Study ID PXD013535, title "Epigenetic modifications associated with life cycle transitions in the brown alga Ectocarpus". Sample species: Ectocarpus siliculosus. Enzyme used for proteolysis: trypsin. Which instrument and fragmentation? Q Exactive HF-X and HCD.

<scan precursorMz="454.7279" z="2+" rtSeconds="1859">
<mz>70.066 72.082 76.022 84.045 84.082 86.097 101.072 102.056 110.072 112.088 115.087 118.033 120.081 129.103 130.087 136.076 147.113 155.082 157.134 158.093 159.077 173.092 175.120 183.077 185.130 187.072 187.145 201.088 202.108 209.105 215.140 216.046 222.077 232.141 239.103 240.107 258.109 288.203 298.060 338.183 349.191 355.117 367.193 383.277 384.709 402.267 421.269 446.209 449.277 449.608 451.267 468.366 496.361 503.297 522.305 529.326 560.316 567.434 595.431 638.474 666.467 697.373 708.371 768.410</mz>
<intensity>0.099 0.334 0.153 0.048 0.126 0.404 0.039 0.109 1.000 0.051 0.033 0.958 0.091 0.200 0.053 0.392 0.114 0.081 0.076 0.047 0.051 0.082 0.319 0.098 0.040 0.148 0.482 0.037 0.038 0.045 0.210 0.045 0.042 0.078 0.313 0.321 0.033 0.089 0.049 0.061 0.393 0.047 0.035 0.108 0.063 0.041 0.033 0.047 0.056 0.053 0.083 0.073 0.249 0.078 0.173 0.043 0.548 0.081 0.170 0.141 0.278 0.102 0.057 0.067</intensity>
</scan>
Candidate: EAGEAYLR (confidence 99%)
Mass error: +1.4 ppm
Backbone bonds with an ion: 6 of 7
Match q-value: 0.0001
Measured neutral mass: 907.441 Da
Fragment matches: 84.045 Imm-E-H2O, 86.097 Imm-L/I, 102.056 a1, 112.088 Imm-R-NH3, 136.076 Imm-Y, 158.093 y1-NH3, 173.092 a2, 175.120 y1, 183.077 b2-H2O, 201.088 b2, 258.109 b3, 288.203 y2, 451.267 y3, 522.305 y4, 708.371 y6
Probable second peptide in the scan: RILIVAHGNTIR, charge 3, m/z 454.95; its peaks: 383.277 b3, 496.361 b4, 503.297 y4, 560.316 y5, 595.431 b5, 666.467 b6, 697.373 y6, 768.410 y7